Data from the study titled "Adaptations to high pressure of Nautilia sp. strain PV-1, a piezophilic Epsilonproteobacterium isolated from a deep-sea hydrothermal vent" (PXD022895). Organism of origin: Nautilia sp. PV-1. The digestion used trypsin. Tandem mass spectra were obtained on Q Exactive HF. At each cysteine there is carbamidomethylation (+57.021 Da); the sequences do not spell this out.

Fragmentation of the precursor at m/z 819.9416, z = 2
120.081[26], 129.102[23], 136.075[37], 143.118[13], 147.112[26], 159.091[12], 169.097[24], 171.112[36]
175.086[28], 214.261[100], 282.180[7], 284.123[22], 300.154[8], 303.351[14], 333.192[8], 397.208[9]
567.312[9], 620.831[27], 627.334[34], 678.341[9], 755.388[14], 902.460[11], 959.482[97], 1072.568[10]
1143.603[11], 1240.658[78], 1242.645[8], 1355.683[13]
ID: VAIDPAIGFQPFHAR, 99%
Precursor error: +0.5 ppm; Matched intensity: 64%; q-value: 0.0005; Neutral mass: 1637.869 Da; Order not fixed by the main ion series: V1-A2, P11-R15
Annotation:
* 627.334 = y5
* 755.388 = y6
* 902.460 = y7
* 959.482 = y8
* 1072.568 = y9
* 1143.603 = y10
* 1240.658 = y11
* 620.831 = y11^2+
* 1355.683 = y12
* 678.341 = y12^2+
* 171.112 = b2
* 567.312 = b6
* 143.118 = a2
* 169.097 = PA internal
* 282.180 = PAI internal
* 284.123 = DPA internal
* 300.154 = AID internal
* 397.208 = AIDP internal
* 120.081 = immonium F